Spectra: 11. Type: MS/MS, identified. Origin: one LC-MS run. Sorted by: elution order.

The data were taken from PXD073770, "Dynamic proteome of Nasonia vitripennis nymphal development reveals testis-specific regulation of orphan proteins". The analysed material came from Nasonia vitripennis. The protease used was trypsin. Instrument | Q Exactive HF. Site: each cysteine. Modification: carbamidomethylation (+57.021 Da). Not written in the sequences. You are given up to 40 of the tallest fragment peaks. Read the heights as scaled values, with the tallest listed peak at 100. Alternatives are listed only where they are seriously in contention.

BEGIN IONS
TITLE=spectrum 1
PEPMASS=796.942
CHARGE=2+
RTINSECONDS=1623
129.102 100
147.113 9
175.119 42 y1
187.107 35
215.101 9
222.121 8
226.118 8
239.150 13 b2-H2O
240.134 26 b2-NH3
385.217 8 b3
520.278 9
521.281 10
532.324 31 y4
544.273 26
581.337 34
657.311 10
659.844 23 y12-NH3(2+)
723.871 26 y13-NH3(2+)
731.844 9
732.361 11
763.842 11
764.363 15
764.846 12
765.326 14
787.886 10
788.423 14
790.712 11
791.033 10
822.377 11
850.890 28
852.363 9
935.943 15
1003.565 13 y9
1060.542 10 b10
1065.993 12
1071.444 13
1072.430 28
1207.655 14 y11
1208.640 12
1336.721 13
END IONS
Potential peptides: {"KQQGFGGQTKPIFR picked at isotope +1": "high"}
Modified residues: none; Matched intensity: 29%; Bond coverage: 4 of 13

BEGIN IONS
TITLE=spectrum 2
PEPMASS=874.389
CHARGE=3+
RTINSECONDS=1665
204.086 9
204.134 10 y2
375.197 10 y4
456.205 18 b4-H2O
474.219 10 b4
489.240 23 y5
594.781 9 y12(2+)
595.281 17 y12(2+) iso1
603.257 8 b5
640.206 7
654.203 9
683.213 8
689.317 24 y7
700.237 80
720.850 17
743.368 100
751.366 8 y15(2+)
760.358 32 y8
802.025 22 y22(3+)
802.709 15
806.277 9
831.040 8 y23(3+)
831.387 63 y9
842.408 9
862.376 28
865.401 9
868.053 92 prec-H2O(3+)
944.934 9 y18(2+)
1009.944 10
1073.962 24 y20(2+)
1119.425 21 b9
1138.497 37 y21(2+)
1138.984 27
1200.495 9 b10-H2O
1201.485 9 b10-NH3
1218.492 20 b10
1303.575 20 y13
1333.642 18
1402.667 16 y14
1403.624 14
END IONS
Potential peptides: {"ESKEEEEEEVVDNDKAAAENGNGK picked at isotope +1": "very high"}
Modified residues: none; Matched intensity: 58%; Bond coverage: 16 of 23

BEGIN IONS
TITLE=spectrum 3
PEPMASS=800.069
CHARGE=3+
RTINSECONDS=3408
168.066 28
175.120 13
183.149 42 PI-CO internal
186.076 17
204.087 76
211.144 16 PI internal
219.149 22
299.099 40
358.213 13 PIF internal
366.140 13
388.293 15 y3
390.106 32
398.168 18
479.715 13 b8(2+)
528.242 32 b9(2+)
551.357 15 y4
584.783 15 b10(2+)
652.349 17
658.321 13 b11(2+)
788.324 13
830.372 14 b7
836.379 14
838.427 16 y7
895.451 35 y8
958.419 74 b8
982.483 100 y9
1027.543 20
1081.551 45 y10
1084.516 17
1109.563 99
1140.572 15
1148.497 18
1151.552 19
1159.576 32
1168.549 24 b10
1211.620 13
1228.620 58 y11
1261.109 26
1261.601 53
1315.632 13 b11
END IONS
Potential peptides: {"GICFHSQQPIFVSGGDDYKIK picked at isotope +2": "very high"}
Modified residues: only the fixed ones; Matched intensity: 47%; Bond coverage: 10 of 20

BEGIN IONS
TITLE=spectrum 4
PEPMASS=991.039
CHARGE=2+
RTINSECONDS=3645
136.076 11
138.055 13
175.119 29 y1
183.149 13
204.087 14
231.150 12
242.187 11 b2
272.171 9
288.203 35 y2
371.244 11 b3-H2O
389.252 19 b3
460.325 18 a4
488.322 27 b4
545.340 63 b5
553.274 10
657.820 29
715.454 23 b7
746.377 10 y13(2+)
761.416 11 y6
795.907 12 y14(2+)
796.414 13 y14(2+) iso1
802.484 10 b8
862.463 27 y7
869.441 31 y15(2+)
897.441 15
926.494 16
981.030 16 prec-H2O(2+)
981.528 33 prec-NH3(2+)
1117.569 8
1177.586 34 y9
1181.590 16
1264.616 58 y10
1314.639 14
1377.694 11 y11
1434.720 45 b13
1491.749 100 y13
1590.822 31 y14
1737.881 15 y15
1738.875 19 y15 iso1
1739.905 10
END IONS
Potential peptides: {"KLFVGGLSWETTDKELR picked at isotope +2": "very high"}
Modified residues: none; Matched intensity: 79%; Bond coverage: 12 of 16

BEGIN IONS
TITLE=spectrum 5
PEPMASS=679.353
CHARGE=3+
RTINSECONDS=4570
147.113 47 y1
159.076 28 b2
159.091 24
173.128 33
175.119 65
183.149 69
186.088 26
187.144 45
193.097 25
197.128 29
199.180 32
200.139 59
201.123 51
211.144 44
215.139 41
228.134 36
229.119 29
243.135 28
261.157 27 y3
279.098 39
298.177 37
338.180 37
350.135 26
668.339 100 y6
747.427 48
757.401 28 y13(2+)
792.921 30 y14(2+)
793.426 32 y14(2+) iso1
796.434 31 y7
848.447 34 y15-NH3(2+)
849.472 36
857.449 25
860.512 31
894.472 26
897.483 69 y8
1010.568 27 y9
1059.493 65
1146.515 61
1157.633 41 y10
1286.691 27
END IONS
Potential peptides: {"TGYQANIEFLTKPFYGGK picked at isotope +2": "high"}
Modified residues: none; Matched intensity: 31%; Bond coverage: 10 of 17

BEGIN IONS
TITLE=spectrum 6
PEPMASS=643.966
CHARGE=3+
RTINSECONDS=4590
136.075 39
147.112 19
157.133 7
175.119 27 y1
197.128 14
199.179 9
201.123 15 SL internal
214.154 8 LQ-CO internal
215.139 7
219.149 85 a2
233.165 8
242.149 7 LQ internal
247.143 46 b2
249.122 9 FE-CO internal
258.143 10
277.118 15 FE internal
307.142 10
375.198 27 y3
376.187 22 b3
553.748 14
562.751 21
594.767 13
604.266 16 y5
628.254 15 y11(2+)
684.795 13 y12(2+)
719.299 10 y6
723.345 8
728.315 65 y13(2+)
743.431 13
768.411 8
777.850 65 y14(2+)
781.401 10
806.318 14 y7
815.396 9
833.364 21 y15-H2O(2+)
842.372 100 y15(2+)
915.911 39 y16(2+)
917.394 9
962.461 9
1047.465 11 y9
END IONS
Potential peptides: {"VFEVSLADLQSDNDAER with a sodium ion in place of a proton (+21.982 Da); the site is not settled": "high"}

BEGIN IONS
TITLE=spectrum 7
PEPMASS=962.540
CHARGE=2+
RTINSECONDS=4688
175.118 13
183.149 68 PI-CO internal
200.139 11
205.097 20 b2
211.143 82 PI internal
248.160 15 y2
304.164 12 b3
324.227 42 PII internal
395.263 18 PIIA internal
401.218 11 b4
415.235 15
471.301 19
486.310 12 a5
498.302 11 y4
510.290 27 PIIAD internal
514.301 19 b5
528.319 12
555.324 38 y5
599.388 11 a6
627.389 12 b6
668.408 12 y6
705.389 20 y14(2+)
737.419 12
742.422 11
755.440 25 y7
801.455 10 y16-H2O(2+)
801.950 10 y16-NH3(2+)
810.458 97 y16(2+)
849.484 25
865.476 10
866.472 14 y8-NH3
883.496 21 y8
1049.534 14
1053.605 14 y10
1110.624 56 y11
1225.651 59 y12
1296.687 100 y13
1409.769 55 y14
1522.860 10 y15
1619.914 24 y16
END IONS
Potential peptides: {"FGVPIIADGGIQSIGHITK picked at isotope +1": "very high"}
Modified residues: none; Matched intensity: 87%; Bond coverage: 14 of 18

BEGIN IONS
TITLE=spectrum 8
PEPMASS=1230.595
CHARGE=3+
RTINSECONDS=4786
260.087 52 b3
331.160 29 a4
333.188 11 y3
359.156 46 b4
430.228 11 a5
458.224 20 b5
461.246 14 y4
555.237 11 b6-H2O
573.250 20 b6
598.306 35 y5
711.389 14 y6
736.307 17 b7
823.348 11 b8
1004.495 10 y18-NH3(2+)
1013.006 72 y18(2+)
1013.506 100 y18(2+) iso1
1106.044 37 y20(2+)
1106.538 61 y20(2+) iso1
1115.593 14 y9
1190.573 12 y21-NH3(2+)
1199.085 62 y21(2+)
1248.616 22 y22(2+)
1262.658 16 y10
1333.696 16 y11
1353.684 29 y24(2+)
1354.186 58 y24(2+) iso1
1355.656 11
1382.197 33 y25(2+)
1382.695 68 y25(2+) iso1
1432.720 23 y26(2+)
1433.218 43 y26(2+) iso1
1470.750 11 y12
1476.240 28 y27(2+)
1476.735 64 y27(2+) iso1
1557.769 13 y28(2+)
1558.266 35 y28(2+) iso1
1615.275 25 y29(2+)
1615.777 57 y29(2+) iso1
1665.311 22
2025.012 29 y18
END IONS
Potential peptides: {"SGDVVDYSTGPIVWGEPGTNGQHAFYQLIHQGTR picked at isotope +3": "very high"}
Modified residues: none; Matched intensity: 97%; Bond coverage: 20 of 33

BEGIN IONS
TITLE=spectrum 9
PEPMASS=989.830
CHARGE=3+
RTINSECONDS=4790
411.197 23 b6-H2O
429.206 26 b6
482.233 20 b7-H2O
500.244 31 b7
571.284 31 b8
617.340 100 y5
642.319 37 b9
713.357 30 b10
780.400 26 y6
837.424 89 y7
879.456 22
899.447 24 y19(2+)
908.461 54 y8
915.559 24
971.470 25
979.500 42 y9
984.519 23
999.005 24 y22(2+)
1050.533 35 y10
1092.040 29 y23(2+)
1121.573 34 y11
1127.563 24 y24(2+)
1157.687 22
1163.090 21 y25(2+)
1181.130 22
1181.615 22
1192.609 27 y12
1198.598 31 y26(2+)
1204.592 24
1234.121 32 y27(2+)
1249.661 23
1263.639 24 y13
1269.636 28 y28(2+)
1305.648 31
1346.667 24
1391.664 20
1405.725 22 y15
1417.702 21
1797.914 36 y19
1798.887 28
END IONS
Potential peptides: {"ASGAAAAAAAAWGAAPSHAAAAAAAAAGYPPFTR picked at isotope +1": "very high"}
Modified residues: none; Matched intensity: 73%; Bond coverage: 18 of 33

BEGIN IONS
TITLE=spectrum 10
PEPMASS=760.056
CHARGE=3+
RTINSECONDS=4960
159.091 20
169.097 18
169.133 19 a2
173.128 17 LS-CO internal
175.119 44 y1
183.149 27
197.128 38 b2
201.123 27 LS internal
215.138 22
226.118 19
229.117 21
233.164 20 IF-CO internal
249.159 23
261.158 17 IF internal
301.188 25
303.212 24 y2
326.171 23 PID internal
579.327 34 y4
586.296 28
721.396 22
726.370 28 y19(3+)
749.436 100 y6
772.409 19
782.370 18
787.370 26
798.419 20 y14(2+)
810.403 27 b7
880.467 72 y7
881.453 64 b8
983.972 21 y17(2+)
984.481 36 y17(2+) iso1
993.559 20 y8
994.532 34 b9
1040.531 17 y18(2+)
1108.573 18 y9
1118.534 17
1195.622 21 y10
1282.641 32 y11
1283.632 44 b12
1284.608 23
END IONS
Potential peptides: {"VPIDQQEALSSDLMGIFEKR picked at isotope +2": "high"}
Modified residues: none; Matched intensity: 71%; Bond coverage: 15 of 19

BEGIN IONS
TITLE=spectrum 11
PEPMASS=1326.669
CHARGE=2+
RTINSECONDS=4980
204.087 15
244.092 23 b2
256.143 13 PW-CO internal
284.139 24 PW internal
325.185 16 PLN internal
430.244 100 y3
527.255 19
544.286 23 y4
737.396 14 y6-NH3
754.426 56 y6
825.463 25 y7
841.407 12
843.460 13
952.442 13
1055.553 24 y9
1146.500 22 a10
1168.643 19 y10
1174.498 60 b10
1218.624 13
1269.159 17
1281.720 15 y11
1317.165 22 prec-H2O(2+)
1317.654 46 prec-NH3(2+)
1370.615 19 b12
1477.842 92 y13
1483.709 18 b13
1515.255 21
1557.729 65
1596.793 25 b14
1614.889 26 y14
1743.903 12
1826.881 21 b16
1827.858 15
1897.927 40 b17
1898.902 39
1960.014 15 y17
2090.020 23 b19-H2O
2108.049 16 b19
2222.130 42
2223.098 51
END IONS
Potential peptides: {"DQLSTFSEEHPVLLTEAPLNPWK picked at isotope +1": "very high"}
Modified residues: none; Matched intensity: 70%; Bond coverage: 11 of 22